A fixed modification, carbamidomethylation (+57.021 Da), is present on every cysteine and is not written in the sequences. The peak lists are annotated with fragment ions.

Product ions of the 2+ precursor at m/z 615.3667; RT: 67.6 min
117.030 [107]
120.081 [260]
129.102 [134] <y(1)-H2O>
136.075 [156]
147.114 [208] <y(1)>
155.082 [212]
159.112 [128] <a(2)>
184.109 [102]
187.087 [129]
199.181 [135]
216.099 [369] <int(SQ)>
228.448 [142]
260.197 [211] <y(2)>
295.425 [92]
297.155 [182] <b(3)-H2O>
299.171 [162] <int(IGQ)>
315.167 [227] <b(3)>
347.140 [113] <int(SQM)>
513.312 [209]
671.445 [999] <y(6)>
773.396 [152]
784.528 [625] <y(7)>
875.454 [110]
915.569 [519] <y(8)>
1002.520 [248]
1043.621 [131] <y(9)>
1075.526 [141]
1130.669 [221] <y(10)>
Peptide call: VSQMIGQIILK, probability 99%
Elemental formula: C55H100N14O15S | Theoretical neutral mass: 1228.7213 Da | Explained intensity: 66% | Backbone bonds with an ion: 7 of 10 | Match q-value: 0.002 | Protein: Glutathione peroxidase (Gpx8, D3ZPW7) | Species: Rattus norvegicus | Neutral mass: 1228.719 Da | Termini: one end was not made by the enzyme

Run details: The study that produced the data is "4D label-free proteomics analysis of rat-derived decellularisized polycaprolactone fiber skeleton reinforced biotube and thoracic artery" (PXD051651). Derived from Rattus norvegicus. Recorded for this sample: material: decellularized polycaprolactone fiber reinforced biotube. Digestion: trypsin. Mass spectrometer Orbitrap Fusion, fragmentation HCD.